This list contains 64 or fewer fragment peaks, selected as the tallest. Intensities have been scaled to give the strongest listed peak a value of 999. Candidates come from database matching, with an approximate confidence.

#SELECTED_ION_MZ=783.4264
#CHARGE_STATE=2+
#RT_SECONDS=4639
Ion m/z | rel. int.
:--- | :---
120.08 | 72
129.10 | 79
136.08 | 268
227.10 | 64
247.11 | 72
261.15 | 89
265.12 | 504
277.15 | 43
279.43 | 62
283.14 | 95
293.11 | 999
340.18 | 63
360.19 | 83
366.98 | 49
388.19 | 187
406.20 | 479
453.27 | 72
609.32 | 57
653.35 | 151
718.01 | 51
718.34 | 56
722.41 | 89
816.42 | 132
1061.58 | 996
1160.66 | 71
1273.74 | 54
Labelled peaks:
b2	293.11
y9	1061.58
a2	265.12
b3	406.20
imm Y	136.08
b3-H2O	388.19
PEILEA internal	653.35
y6	722.41
y1-H2O	129.10
PEIL internal	453.27
y10	1160.66
PE internal	227.10
PEI internal	340.18
y5	609.32
y11	1273.74
YI internal	277.15
First choice: EYIVPEILEAYVK, fairly confident, 90%
Modifications: none
Molecular formula: C75H116N14O22
Calculated mass: 1564.8389 Da
Precursor error: -0.4 ppm
Cleavages seen: 5 of 12
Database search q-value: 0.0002
From protein: Mitochondrial import inner membrane translocase subunit TIM44 (TIM44, Q01852)
Protein positions: 295-307
Organism: Saccharomyces cerevisiae

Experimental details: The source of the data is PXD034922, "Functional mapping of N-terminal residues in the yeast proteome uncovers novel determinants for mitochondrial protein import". Origin (species): Saccharomyces cerevisiae. Experimental condition: strain: BY4741; material: cells; genotype: MAK3-protein A tagged; treatment: bait Mak3p (NatC); extract: IgG affinity purification of translating ribosomes (sel-TRAP). The digest was prepared with trypsin. The instrument in this experiment was Q Exactive; ions were fragmented by HCD.